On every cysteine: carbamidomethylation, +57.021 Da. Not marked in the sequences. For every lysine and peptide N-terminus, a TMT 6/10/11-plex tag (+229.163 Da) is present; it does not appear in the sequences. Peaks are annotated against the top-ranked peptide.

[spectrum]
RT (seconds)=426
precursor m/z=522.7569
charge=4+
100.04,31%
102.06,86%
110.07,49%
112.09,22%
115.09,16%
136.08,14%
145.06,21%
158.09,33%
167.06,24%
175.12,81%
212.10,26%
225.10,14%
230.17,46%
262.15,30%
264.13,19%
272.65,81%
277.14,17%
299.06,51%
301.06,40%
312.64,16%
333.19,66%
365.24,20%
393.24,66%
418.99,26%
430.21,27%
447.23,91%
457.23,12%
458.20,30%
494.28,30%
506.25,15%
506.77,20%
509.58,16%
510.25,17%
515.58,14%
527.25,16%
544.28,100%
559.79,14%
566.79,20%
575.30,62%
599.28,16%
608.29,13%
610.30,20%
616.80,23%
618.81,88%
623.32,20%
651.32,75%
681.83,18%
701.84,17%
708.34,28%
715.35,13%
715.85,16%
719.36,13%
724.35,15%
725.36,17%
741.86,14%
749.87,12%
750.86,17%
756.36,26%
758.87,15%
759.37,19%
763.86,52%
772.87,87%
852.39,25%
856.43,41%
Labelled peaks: none
Ranked matches: not identified

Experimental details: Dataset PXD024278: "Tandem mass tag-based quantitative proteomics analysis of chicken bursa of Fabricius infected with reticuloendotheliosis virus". The sample was taken from Gallus gallus. Sample conditions: strain: specific-pathogen-free chicken; material: bursa of Fabricius; fraction: 5. The digesting enzyme was trypsin. MS2 spectra: HCD, acquired on Q Exactive Plus.